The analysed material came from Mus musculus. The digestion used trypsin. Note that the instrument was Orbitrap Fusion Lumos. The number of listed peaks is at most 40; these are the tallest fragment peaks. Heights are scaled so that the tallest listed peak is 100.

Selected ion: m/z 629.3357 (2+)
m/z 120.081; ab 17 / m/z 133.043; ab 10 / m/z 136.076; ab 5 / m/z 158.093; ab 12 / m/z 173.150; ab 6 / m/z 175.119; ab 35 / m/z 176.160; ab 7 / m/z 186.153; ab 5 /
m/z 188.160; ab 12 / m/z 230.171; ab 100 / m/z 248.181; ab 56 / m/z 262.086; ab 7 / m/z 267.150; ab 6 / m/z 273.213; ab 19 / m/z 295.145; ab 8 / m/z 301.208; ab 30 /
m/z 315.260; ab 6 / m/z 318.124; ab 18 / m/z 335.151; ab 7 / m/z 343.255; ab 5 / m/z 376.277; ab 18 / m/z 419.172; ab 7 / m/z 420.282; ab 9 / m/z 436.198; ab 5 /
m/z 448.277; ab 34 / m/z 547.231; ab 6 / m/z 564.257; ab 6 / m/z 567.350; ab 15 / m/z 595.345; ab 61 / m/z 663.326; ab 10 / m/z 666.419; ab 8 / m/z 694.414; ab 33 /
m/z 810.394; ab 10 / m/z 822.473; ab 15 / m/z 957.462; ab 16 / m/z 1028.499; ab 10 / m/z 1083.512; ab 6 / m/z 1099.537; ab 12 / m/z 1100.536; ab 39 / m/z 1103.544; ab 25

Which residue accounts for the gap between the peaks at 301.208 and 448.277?
Peak-to-peak difference 147.069; matches phenylalanine (F), residue mass 147.068.

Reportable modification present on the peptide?
Yes. Mods: a TMT 6/10/11-plex tag on the N-terminus and carbamidomethylation on C7.

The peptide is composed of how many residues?
8 amino acid residues.

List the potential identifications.
[TMT6plex]-AFFVQTC[Carbamidomethyl]R - confident

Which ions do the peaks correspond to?
| m/z | ion |
|---|---|
| 120.08 | immonium F |
| 133.04 | immonium C(cam) |
| 158.09 | y1-17 |
| 175.12 | y1 |
| 230.17 | tag ion |
| 262.09 | int. TC[Carbamidomethyl] |
| 267.15 | int. FF-28 |
| 273.21 | a1 |
| 295.15 | int. FF |
| 301.21 | b1 |
| 318.12 | y2-17 |
| 335.15 | y2 |
| 419.17 | y3-17 |
| 420.28 | a2 |
| 436.20 | y3 |
| 448.28 | b2 |
| 547.23 | y4-17 |
| 564.26 | y4 |
| 567.35 | a3 |
| 595.35 | b3 |
| 663.33 | y5 |
| 666.42 | a4 |
| 694.41 | b4 |
| 810.39 | y6 |
| 822.47 | b5 |
| 957.46 | y7 |